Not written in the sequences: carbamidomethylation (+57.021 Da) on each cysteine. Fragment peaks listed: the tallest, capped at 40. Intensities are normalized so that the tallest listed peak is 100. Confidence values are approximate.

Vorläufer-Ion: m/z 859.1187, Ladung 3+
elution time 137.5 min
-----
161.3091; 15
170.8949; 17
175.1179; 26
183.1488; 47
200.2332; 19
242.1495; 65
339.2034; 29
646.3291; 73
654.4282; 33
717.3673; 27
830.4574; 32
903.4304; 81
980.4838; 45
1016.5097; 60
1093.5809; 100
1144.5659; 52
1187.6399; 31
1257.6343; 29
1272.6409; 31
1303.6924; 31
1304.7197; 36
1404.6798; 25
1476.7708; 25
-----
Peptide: GIVQNLHSMLPIQQLQEWGVER, 0.90
Mods: none | Molecular formula: C114H183N33O33S | Error: -1.3 ppm | Backbone bonds with an ion: 8 of 21 | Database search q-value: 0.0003 | From protein: Sedoheptulokinase (SHPK, Q9UHJ6) | Position in protein: 405-426 | Species: Homo sapiens | Precursor neutral mass: 2574.334 Da | Order not shown by the fragments: G1-M9, P11-I12, Q16-E17, W18-E21
Fragment assignments: b10 (1093.5809), y7 (903.4304), y5 (646.3291), int(IQ) (242.1495), y8 (1016.5097), y9 (1144.5659), b9 (980.4838), y10 (1272.6409), int(PIQ) (339.2034), y1 (175.1179)

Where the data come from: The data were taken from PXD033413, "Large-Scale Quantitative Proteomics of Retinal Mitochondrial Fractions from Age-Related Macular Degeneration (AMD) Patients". The sample was prepared from Homo sapiens. Protease: trypsin. Instrument used: Orbitrap Fusion Lumos.